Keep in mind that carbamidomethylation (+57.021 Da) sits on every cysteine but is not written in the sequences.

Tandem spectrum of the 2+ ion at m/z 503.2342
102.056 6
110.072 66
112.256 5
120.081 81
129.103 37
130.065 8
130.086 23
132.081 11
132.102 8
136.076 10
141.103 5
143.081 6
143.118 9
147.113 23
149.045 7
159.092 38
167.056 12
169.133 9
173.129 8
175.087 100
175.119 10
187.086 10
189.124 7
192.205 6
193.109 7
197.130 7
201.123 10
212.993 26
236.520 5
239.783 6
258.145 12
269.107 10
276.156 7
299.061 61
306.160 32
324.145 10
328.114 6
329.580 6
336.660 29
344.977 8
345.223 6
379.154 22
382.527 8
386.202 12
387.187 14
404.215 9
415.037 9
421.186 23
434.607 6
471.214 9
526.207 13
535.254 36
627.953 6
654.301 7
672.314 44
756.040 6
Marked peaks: imm(F) 120.08 | imm(H) 110.07 | y5 672.31 | imm(W) 159.09 | y1-H2O 129.10 | y4 535.25 | a2 306.16 | y5(2+) 336.66 | y6-NH3(2+) 421.19 | y1 147.11 | y1-NH3 130.09 | y3-NH3 387.19 | int(HMQE) 526.21 | y3-H2O 386.20 | y2-H2O 258.15 | int(WH) 324.15 | int(HM) 269.11 | y3 404.22 | b3 471.21 | y2 276.16 | y5-H2O 654.30 | imm(E) 102.06
Proposed sequence: FWHMQEK
Chance of being right: 99%
Modified residues: none; Elemental formula: C47H64N12O11S; Mass error: +0.0 ppm; Cleavages seen: 5 of 6; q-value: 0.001; Protein match: Laminin subunit beta-2 (LAMB2, P55268); Position in protein: 1231-1237; Species: Homo sapiens; Measured neutral mass: 1004.454 Da; Cleavage: one end was not made by the enzyme

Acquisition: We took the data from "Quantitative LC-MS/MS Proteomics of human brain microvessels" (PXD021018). Sample species: Homo sapiens. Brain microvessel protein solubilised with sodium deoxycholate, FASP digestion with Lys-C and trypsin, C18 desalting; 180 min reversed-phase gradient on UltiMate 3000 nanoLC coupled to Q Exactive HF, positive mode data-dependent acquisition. Sample conditions: material: brain microvessels; extract: tryptic peptides (FASP). The digesting enzyme was trypsin. Setup: Q Exactive HF, HCD.